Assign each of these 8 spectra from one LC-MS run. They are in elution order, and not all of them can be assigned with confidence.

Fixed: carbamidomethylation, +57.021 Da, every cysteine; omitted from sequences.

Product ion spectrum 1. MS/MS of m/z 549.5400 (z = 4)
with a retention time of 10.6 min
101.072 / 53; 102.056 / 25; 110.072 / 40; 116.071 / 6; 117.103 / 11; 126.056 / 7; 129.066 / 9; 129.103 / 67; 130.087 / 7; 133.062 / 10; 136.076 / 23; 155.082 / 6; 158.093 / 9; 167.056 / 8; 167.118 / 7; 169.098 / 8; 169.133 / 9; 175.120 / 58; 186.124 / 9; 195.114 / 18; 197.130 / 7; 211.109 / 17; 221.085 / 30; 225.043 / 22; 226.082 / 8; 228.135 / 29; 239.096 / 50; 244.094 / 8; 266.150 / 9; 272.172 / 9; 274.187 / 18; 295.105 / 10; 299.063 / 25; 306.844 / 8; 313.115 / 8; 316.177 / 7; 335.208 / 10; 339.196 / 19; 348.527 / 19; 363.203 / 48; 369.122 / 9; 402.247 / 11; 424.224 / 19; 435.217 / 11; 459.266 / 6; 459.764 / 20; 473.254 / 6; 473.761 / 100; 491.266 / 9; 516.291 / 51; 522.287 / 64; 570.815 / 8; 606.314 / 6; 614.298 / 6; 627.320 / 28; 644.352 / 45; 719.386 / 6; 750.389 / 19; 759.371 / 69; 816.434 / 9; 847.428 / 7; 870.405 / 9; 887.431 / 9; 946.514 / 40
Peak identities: 175.120 -> y1 +R; 274.187 -> y2 +V; 402.247 -> y3 +Q; 516.291 -> y4 +N; 644.352 -> y5 +Q; 759.371 -> y6 +N(+0.98); 887.431 -> y7 +Q; 228.135 -> b2 +VQ; 750.389 -> b6; 424.224 -> b7²⁺ +P; 946.514 -> b8 +V; 473.761 -> b8²⁺; 316.177 -> b8³⁺; 522.287 -> b9²⁺ +P; 348.527 -> b9³⁺; 570.815 -> b10²⁺ +P; 158.093 -> y1-NH3; 627.320 -> y5-NH3; 870.405 -> y7-NH3; 211.109 -> b2-NH3; 167.118 -> PP-CO internal; 169.098 -> PA internal; 169.133 -> PV-CO internal; 195.114 -> PP internal; 197.130 -> PV internal; 244.094 -> QN(+0.98) internal; 266.150 -> PPA internal; 363.203 -> PPPA internal; 491.266 -> PPPAQ internal; 101.072 -> immonium Q; 102.056 -> immonium E; 110.072 -> immonium H
Top candidate: VQEKQHPVPPPAQN(+0.98)QNQVR
Conf.: 0.95
Precursor mass error: +3.0 ppm
Residues whose order the peaks leave open: V1-Q2, E3-H6, P11-A12

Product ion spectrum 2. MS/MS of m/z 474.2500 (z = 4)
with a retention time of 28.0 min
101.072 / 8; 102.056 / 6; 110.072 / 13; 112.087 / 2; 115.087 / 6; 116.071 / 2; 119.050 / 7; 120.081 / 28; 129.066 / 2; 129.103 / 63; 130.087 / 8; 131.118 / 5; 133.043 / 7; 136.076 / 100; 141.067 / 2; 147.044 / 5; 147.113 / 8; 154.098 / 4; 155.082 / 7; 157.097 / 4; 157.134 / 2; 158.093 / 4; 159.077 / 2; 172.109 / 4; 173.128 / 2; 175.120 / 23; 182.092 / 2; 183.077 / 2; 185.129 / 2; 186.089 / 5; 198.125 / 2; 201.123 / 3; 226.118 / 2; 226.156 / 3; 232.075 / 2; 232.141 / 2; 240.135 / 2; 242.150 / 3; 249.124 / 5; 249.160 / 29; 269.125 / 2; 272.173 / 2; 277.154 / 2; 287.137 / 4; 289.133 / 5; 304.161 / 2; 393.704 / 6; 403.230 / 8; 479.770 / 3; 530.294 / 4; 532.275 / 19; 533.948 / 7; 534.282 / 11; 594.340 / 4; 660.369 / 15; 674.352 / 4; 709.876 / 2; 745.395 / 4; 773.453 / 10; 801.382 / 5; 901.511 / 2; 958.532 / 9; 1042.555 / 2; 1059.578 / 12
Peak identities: 175.120 -> y1 +R; 304.161 -> y2 +E; 403.230 -> y3 +V; 532.275 -> y4 +E; 660.369 -> y5 +K; 773.453 -> y6 +I; 901.511 -> y7 +Q; 958.532 -> y8 +G; 479.770 -> y8²⁺; 1059.578 -> y9 +T; 530.294 -> y9²⁺; 594.340 -> y10²⁺ +K; 674.352 -> y11²⁺ +C; 709.876 -> y12²⁺ +A; 745.395 -> y13²⁺ +A; 277.154 -> b2 +YI; 158.093 -> y1-NH3; 287.137 -> y2-NH3; 1042.555 -> y9-NH3; 249.160 -> a2; 141.067 -> TG-H2O internal; 159.077 -> TG internal; 186.089 -> GQ internal; 232.075 -> AC internal; 242.150 -> IQ internal; 289.133 -> CK internal; 101.072 -> immonium Q; 102.056 -> immonium E; 112.087 -> immonium R-NH3; 133.043 -> immonium C(cam); 136.076 -> immonium Y
Top candidate: YIQAACKTGQIKEVER
Conf.: 0.99
Precursor mass error: -3.7 ppm
Residues whose order the peaks leave open: Y1-I2

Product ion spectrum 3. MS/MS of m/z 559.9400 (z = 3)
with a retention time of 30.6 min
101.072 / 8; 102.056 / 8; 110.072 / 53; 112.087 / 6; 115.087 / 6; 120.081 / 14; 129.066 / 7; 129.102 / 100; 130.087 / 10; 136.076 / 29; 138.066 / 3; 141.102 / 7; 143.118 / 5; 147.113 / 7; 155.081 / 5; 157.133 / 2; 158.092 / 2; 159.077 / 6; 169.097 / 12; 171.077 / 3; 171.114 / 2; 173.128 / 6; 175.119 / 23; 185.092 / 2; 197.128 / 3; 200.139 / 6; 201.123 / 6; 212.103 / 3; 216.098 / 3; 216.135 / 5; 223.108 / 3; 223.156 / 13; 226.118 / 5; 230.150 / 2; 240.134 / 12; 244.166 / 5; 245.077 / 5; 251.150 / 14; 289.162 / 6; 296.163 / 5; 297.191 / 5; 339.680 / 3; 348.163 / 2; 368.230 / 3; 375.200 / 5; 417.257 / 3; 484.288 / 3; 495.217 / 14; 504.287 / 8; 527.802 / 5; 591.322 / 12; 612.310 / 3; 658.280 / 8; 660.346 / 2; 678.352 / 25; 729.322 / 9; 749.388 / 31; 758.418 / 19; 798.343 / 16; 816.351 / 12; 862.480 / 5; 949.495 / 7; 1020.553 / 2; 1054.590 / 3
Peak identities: 175.119 -> y1 +R; 289.162 -> y3 +GG; 417.257 -> y4 +K; 504.287 -> y5 +S; 591.322 -> y6 +S; 296.163 -> y6²⁺; 678.352 -> y7 +S; 339.680 -> y7²⁺; 749.388 -> y8 +A; 375.200 -> y8²⁺; 862.480 -> y9 +I; 949.495 -> y10 +S; 1020.553 -> y11 +A; 251.150 -> b2 +HL; 495.217 -> b4 +DE; 658.280 -> b5 +Y; 729.322 -> b6 +A; 816.351 -> b7 +S; 158.092 -> y1-NH3; 660.346 -> y7-H2O; 348.163 -> b3-H2O; 798.343 -> b7-H2O; 223.156 -> a2; 159.077 -> AS internal; 173.128 -> SI-CO internal; 201.123 -> SI internal; 216.135 -> SK internal; 245.077 -> DE internal; 102.056 -> immonium E; 110.072 -> immonium H; 112.087 -> immonium R-NH3; 136.076 -> immonium Y
Top candidate: HLDEYASIASSSKGGR
Conf.: 0.90
Precursor mass error: -8.1 ppm
Residues whose order the peaks leave open: H1-L2, D3-E4

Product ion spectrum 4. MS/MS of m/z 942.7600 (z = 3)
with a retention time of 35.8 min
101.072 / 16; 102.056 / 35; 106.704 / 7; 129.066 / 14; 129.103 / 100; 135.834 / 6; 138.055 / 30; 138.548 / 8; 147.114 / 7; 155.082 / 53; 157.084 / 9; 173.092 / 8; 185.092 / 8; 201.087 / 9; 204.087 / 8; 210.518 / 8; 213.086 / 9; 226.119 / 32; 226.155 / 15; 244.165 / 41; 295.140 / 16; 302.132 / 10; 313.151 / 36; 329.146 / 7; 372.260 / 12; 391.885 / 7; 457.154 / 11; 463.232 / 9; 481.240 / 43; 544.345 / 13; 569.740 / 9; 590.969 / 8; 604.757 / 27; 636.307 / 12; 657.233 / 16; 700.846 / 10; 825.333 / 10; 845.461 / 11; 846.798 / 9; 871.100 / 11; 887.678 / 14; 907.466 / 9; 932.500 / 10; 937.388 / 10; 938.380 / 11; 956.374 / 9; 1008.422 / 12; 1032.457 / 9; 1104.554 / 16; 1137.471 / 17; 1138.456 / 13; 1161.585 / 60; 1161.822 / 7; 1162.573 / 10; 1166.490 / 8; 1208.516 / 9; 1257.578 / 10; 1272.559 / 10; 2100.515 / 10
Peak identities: 147.114 -> y1 +K; 244.165 -> y2 +P; 372.260 -> y3 +K; 544.345 -> y5 +TA; 845.461 -> y8 +TEA; 932.500 -> y9 +S; 1104.554 -> y11 +GD; 1161.585 -> y12 +G; 155.082 -> b2 +PG; 226.119 -> b3 +A; 313.151 -> b4 +S; 481.240 -> b6 +PA; 937.388 -> b10; 1008.422 -> b11 +A; 1137.471 -> b12 +E; 1208.516 -> b13 +A; 129.103 -> y1-H2O; 226.155 -> y2-H2O; 636.307 -> y13-H2O²⁺; 295.140 -> b4-H2O; 463.232 -> b6-H2O; 129.066 -> GA internal; 173.092 -> AT internal; 185.092 -> SP internal; 201.087 -> AE internal; 213.086 -> PD internal; 302.132 -> TEA internal; 329.146 -> AEQ internal; 457.154 -> PDED internal; 657.233 -> PDEDAE internal; 101.072 -> immonium Q; 102.056 -> immonium E
Top candidate: PGASPAPDEDAEAAGAEQGGDSTEATAKPK as its M+1 isotope
Conf.: 0.80
Other contenders: PGASPAPDEDAEAAGAEQ(+0.98)GGDSTEATAKPK - 0.10

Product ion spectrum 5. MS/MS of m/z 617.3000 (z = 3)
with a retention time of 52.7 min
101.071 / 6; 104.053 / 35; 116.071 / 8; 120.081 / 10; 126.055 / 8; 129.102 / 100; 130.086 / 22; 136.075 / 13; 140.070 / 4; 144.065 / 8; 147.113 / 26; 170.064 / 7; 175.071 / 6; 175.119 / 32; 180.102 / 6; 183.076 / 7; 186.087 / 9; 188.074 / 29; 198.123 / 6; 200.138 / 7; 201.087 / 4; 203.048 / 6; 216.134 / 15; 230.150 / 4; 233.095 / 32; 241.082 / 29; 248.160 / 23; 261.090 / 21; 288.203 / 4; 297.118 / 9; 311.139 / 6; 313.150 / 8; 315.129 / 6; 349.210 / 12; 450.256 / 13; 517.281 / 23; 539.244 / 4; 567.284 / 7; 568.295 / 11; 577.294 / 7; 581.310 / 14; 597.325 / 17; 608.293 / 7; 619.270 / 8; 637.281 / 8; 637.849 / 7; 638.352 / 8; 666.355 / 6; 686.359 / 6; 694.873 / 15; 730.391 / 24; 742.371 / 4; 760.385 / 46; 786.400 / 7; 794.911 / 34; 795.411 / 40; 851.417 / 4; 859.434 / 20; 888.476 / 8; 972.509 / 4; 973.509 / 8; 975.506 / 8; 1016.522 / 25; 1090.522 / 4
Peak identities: 175.119 -> y1 +R; 567.284 -> y4 +TYQ; 666.355 -> y5 +V; 517.281 -> y8²⁺ +PNR; 581.310 -> y9²⁺ +Q; 637.849 -> y10²⁺ +I; 694.873 -> y11²⁺ +N; 730.391 -> y12²⁺ +A; 794.911 -> y13²⁺ +E; 859.434 -> y14²⁺ +E; 261.090 -> b2 +ME; 1016.522 -> y8-NH3; 686.359 -> y11-NH3²⁺; 786.400 -> y13-NH3²⁺; 233.095 -> a2; 297.118 -> EAN-H2O internal; 315.129 -> EAN internal; 101.071 -> immonium Q; 104.053 -> immonium M; 136.075 -> immonium Y; 638.352 -> y10²⁺ M+1; 795.411 -> y13²⁺ M+1
Top candidate: MEEANIQPNRVTYQR as its M+1 isotope
Conf.: 0.90
Residues whose order the peaks leave open: P8-R10, T12-Q14

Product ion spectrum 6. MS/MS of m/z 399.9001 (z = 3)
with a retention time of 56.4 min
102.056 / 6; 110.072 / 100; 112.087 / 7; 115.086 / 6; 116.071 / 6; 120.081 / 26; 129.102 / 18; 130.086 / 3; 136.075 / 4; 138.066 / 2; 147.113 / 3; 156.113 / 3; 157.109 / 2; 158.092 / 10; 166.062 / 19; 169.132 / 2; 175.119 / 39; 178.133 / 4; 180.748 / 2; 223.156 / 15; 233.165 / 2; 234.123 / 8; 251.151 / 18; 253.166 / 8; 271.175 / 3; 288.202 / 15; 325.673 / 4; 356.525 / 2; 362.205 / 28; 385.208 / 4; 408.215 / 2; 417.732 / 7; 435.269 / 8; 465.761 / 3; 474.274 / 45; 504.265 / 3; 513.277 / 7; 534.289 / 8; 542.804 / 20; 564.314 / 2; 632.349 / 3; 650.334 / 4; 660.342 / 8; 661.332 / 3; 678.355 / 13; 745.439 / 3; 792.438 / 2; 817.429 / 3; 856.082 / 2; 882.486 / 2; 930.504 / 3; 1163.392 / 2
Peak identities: 175.119 -> y1 +R; 288.202 -> y2 +L; 435.269 -> y3 +F; 564.314 -> y4 +E; 678.355 -> y5 +N; 417.732 -> y6²⁺ +R; 474.274 -> y7²⁺ +L; 542.804 -> y8²⁺ +H; 362.205 -> y8³⁺; 251.151 -> b2 +IH; 157.109 -> y1-H2O; 158.092 -> y1-NH3; 271.175 -> y2-NH3; 660.342 -> y5-H2O; 661.332 -> y5-NH3; 817.429 -> y6-NH3; 930.504 -> y7-NH3; 465.761 -> y7-NH3²⁺; 534.289 -> y8-NH3²⁺; 223.156 -> a2; 513.277 -> LRNE internal; 102.056 -> immonium E; 110.072 -> immonium H; 112.087 -> immonium R-NH3; 120.081 -> immonium F
Top candidate: IHLRNEFLR
Conf.: 0.99
Precursor mass error: +0.5 ppm
Residues whose order the peaks leave open: none

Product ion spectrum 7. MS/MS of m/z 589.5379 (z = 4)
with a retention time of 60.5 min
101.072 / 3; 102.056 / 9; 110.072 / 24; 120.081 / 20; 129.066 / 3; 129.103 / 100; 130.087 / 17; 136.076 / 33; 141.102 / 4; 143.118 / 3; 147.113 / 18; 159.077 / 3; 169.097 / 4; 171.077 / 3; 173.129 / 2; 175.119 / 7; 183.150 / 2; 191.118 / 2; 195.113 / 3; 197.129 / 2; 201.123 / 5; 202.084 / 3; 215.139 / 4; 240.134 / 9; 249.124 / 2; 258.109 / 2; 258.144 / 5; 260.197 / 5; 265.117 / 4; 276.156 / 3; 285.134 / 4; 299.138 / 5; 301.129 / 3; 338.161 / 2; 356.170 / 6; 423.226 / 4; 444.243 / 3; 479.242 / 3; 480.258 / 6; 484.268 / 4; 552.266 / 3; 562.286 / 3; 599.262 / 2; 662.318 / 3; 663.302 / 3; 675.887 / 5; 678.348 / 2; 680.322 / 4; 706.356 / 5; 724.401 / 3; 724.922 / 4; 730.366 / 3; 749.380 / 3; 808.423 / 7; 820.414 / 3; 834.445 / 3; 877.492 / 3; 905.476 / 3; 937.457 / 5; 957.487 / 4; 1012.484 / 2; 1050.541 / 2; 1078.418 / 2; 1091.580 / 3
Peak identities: 147.113 -> y1 +K; 276.156 -> y2 +E; 423.226 -> y3 +F; 552.266 -> y4 +E; 680.322 -> y5 +Q; 808.423 -> y6 +K; 937.457 -> y7 +E; 1050.541 -> y8 +L; 195.113 -> b5³⁺; 129.103 -> y1-H2O; 130.087 -> y1-NH3; 258.144 -> y2-H2O; 662.318 -> y5-H2O; 663.302 -> y5-NH3; 141.102 -> b3-H2O²⁺; 356.170 -> AFH internal; 484.268 -> KAFH internal; 101.072 -> immonium Q; 102.056 -> immonium E; 110.072 -> immonium H; 120.081 -> immonium F; 136.076 -> immonium Y
Top candidate: VKAFHYESNNDLEKQEFEK
Conf.: 0.99
Precursor mass error: +2.0 ppm
Residues whose order the peaks leave open: V1-H5, Y6-D11

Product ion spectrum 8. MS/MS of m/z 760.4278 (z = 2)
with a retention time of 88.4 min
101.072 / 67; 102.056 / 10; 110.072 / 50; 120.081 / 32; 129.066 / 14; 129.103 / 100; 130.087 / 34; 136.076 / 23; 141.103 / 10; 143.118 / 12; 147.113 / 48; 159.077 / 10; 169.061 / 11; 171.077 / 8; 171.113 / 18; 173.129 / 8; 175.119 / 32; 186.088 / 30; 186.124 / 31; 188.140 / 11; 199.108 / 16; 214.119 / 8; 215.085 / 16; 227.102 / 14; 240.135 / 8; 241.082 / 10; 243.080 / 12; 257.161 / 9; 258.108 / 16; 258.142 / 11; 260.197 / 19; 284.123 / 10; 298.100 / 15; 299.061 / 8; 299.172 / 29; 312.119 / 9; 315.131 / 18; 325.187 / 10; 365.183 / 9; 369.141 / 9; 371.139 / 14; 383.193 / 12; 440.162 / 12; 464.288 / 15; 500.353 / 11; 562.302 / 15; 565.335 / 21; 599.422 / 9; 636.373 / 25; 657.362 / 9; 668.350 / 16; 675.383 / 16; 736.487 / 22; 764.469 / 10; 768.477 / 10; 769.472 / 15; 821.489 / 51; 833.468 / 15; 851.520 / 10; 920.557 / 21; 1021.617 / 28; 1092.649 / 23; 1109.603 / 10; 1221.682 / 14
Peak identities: 147.113 -> y1 +K; 260.197 -> y2 +L; 464.288 -> y4 +GF; 565.335 -> y5 +T; 636.373 -> y6 +A; 764.469 -> y7 +K; 821.489 -> y8 +G; 920.557 -> y9 +V; 1092.649 -> y11 +AT; 1221.682 -> y12 +E; 171.113 -> b2 +LG; 299.172 -> b3 +Q; 129.103 -> y1-H2O; 130.087 -> y1-NH3; 143.118 -> a2; 257.161 -> GKA internal; 315.131 -> GQE internal; 101.072 -> immonium Q; 102.056 -> immonium E; 120.081 -> immonium F
Top candidate: LGQEATVGKATGFLK
Conf.: 0.99
Precursor mass error: +0.3 ppm
Residues whose order the peaks leave open: L1-G2, A5-T6, G12-F13

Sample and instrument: Organism: Homo sapiens. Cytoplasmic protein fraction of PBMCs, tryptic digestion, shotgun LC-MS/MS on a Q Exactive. The sample: material: peripheral blood mononuclear cells; treatment: inflammatory stimulation; extract: cytoplasmic protein fraction; method: Q Exactive, shotgun LC-MS/MS. The protease here was trypsin. Fragmentation by HCD.